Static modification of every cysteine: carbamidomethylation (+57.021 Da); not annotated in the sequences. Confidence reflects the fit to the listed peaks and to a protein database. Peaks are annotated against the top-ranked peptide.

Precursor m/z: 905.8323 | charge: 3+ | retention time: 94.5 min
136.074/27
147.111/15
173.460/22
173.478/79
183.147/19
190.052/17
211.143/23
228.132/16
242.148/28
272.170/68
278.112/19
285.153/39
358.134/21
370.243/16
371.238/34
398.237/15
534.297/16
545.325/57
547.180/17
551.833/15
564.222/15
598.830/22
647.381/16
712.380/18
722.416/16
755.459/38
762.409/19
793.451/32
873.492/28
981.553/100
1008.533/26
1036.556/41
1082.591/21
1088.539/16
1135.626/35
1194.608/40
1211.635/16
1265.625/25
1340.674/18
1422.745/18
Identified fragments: y1 at 147.111, y5 at 545.325, y7 at 755.459, y9 at 981.553, y10 at 1082.591, y11 at 1211.635, y12 at 1340.674, b2 at 228.132, b3 at 285.153, b4 at 398.237, b7 at 722.416, b8 at 793.451, y11-NH3 at 1194.608, a4 at 370.243, internal LP-CO at 183.147, internal LP at 211.143
Proposed peptides:
1) VQGLPNIAPLVSSVEETPEPIPTTVK (confidence 90%)
Mods: none
Elemental formula: C122H203N29O40
Error: +0.3 ppm
Share of listed intensity explained: 43%
Cleavages seen: 12 of 25
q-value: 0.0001
Taxon: Labeo rohita
Measured neutral mass: 2714.475 Da

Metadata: The sample was obtained from Labeo rohita. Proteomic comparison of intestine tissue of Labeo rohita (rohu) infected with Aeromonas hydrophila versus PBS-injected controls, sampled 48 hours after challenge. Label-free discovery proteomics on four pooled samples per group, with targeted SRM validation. Sample details: material: intestine tissue; treatment: vehicle (PBS injection); time: 48 hours post infection. Proteolysis: trypsin. Measured on Orbitrap Fusion (HCD).